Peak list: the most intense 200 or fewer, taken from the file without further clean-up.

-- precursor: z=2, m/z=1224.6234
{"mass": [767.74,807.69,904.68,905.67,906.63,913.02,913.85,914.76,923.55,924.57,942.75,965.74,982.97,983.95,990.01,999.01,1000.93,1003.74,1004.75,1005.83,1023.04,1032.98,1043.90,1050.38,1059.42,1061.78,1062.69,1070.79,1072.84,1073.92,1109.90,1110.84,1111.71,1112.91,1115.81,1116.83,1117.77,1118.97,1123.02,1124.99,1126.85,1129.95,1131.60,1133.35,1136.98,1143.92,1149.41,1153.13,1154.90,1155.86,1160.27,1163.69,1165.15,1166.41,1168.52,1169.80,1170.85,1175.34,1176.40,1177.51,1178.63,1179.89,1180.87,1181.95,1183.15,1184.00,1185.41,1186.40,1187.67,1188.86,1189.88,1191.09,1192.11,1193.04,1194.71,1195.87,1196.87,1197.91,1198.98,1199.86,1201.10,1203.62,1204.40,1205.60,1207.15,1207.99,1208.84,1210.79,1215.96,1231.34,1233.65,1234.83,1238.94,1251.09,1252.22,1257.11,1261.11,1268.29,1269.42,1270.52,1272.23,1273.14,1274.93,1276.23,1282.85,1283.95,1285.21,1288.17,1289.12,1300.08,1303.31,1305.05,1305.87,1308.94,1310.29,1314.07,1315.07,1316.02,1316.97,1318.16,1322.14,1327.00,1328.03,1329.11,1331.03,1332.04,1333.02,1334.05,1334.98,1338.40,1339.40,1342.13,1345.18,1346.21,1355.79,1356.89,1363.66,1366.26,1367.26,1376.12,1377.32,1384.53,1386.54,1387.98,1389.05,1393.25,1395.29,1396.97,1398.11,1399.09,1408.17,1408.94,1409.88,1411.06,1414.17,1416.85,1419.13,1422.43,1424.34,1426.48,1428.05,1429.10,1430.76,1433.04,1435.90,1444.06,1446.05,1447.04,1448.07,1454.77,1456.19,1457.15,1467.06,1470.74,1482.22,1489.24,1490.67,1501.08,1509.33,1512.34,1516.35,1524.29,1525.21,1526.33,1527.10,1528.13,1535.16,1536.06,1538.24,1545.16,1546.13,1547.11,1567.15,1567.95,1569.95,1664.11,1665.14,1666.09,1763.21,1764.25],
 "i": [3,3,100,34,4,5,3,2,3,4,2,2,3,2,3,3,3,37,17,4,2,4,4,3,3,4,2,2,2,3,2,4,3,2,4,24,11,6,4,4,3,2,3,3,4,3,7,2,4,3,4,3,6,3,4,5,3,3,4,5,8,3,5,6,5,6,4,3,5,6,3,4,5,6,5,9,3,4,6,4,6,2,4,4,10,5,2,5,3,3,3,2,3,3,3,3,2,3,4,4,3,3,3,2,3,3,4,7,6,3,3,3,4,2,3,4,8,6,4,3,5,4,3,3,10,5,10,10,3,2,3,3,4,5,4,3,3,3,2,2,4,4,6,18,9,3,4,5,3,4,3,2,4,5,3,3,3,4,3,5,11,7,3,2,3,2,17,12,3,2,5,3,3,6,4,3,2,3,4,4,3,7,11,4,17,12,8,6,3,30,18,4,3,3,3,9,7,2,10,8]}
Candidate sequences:
1. LGSEVTVVEFGDVIVPSMDAEVR | 0.90
Chemical formula: C107H174N26O37S; Monoisotopic mass: 2447.2254 Da; Mass error: +2.8 ppm
Assigned peaks: 767.74 b8-H2O; 807.69 y7; 904.68 y8; 905.67 y8 iso1; 1003.74 y9; 1004.75 y9 iso1; 1116.83 y10; 1117.77 y10 iso1; 1331.03 y12; 1332.04 y12 iso1; 1333.02 b13; 1334.05 b13 iso1; 1387.98 y13; 1389.05 y13 iso1; 1428.05 b14-H2O; 1429.10 b14-H2O iso1; 1446.05 b14; 1447.04 b14 iso1; 1527.10 b15-H2O; 1528.13 b15-H2O iso1; 1535.16 y14; 1536.06 y14 iso1; 1545.16 b15; 1546.13 b15 iso1; 1664.11 y15; 1665.14 y15 iso1; 1763.21 y16; 1764.25 y16 iso1

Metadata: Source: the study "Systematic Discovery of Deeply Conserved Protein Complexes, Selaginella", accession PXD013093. Source organism: Selaginella moellendorffii. Sample conditions: run type: fraction series; material: green tissue; extract: native protein extract, size exclusion chromatography; fraction: SEC fraction 23. The digesting enzyme was trypsin. The spectra were recorded on Orbitrap Fusion Lumos. Fragments were measured at unit resolution, so match them within 0.5 m/z.